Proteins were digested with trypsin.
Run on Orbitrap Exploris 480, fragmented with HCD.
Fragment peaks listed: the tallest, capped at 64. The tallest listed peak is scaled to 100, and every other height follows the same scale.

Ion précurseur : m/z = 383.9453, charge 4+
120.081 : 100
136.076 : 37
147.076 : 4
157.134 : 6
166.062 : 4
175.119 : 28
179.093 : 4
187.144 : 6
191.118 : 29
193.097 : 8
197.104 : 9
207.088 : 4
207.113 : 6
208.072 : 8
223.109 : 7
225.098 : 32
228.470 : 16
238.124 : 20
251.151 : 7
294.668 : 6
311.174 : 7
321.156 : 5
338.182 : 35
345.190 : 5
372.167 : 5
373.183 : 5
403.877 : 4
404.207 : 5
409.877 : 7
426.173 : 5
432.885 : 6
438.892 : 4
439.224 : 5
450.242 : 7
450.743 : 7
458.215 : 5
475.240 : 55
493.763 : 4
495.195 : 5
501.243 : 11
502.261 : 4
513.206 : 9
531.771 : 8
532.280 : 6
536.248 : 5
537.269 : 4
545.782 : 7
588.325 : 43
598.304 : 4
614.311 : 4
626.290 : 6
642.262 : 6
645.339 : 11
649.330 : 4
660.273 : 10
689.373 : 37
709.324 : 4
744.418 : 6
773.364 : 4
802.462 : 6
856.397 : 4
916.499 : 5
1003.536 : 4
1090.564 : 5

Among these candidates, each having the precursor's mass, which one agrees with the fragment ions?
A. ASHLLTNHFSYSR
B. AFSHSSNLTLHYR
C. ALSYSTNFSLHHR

Candidate B. Compare the matched b and y ions: 1 for A, 18 for B and 1 for C.

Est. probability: 99%
Assignments: {"120.081": "imm F", "475.240": "y3", "588.325": "y4", "136.076": "imm Y", "689.373": "y5", "338.182": "y2", "225.098": "int(SH)", "191.118": "a2", "175.119": "y1", "238.124": "y3^2", "197.104": "int(SH-CO)", "409.877": "y10^3", "450.743": "y7-NH3^2 13C", "450.242": "y7-NH3^2", "251.151": "int(LH)", "545.782": "y9^2", "294.668": "y4^2", "802.462": "y6", "458.215": "y3-NH3", "372.167": "int(FSH)", "321.156": "y2-NH3", "1090.564": "y9", "426.173": "int(HSSN)", "345.190": "y5^2", "439.224": "y11^3 13C", "916.499": "y7", "614.311": "y10^2", "1003.536": "y8", "438.892": "y11^3", "502.261": "y8^2", "493.763": "y8-NH3^2", "598.304": "b11^2", "537.269": "y9-NH3^2", "207.088": "int(SH-H2O)"}